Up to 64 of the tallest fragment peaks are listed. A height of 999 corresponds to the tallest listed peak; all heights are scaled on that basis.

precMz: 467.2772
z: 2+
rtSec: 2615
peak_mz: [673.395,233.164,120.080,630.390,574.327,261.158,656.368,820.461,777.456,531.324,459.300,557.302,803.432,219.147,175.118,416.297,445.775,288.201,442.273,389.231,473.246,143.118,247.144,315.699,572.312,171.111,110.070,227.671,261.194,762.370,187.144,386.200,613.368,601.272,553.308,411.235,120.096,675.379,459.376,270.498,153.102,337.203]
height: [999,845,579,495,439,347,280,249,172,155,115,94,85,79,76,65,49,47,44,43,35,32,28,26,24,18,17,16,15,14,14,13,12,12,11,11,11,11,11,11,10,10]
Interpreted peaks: 175.118: y1 +R, 288.201: y2 +I, 459.300: y3 +K(+43.01), 574.327: y4 +D, 673.395: y5 +V, 337.203: y5²⁺, 820.461: y6 +F, 261.158: b2 +LF, 442.273: y3-NH3, 557.302: y4-NH3, 656.368: y5-NH3, 803.432: y6-NH3, 233.164: a2, 219.147: int(FV-CO), 247.144: int(FV), 386.200: int(VDK(+43.01)), 120.080: Imm-F
Top hit: LFVDK(+43.01)IR - 90%
Modified residues: carbamylation on K5 | Formula: C43H72N12O11 | Theoretical neutral mass: 932.5444 Da | Mass error: -4.8 ppm | Share of listed intensity explained: 77% | Bond coverage: 6 of 6 | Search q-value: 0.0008 | Observed mass: 932.540 Da | Residues whose order the peaks leave open: none

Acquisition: The biological source of the sample is Homo sapiens. Recorded for this sample: material: colon biopsy tissue; clinical group: severe ulcerative colitis; treatment: none (no infliximab history). The peptides come from proteins digested with trypsin. The measurements used Orbitrap Exploris 480 as the mass spectrometer and HCD for fragmentation.